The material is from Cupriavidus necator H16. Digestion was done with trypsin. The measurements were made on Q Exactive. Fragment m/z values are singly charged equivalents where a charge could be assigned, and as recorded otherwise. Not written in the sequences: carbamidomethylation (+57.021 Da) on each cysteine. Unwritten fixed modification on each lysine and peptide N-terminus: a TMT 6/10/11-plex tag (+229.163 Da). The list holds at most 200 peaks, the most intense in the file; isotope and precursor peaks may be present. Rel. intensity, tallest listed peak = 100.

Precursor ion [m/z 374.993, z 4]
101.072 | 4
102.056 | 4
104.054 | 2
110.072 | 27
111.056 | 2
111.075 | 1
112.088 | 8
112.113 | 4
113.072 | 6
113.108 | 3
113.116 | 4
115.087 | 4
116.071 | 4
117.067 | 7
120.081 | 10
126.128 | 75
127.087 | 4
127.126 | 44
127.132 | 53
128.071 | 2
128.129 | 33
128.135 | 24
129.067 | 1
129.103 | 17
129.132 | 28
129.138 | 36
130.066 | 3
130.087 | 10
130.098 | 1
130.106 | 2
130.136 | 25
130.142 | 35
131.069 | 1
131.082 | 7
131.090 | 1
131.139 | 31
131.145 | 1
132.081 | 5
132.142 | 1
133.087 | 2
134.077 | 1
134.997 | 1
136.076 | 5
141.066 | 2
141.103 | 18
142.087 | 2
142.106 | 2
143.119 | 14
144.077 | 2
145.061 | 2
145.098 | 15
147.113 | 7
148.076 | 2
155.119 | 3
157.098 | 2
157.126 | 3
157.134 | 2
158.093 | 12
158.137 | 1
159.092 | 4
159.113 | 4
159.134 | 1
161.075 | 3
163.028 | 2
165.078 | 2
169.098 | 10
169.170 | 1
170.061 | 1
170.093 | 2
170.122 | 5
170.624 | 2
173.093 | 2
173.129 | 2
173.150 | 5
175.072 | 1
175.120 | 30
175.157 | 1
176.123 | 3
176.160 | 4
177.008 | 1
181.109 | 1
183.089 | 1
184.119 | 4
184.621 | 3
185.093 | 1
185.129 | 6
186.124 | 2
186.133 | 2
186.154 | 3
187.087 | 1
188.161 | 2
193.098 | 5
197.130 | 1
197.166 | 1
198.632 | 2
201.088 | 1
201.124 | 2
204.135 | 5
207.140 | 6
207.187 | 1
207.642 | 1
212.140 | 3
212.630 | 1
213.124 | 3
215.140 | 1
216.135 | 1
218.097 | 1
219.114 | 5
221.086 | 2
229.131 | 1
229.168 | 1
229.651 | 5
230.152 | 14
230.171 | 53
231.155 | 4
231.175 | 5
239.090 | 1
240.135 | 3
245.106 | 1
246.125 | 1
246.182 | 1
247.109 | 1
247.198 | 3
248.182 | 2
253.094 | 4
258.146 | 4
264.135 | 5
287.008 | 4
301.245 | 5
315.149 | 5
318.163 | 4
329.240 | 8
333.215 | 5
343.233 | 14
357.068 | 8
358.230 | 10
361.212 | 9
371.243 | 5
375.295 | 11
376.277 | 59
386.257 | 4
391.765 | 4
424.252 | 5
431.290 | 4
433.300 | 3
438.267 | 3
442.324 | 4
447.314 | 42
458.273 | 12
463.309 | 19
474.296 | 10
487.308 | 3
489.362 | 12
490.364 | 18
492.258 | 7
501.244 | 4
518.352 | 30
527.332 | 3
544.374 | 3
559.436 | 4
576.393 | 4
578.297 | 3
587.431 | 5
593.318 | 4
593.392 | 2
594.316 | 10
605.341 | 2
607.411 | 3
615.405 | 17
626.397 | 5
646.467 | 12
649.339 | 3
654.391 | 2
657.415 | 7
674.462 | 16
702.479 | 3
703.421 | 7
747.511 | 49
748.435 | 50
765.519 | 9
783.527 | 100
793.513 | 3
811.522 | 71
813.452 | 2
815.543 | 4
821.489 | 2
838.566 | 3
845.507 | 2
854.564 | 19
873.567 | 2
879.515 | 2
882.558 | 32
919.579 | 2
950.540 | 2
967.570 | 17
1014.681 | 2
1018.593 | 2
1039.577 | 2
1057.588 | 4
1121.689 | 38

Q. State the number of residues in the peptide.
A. The peptide is 8 residues long.

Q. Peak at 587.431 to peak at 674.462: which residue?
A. Between the peaks lies a gap of 87.031, matching serine (S), for which the residue mass is 87.032.

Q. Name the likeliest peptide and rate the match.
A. {"KSHAPAAK": "very high"}

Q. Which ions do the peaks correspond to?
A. 110.072 Imm-H; 111.075 Imm-H M+1; 126.128 reporter ion; 127.126 reporter ion; 127.132 reporter ion; 128.129 reporter ion; 128.135 reporter ion; 129.132 reporter ion; 129.138 reporter ion; 130.136 reporter ion; 130.142 reporter ion; 131.139 reporter ion; 131.145 reporter ion; 132.142 reporter ion M+1; 230.171 intact tag; 231.175 intact tag M+1; 240.135 internal APA; 447.314 y2; 518.352 y3; 559.436 a1; 587.431 b1; 615.405 y4; 646.467 a2; 674.462 b2; 783.527 a3; 793.513 b3-H2O; 811.522 b3; 854.564 a4; 882.558 b4; 1121.689 b7

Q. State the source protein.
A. Uncharacterized protein (H16_B1225, Q0K1V9), residues 62 to 69.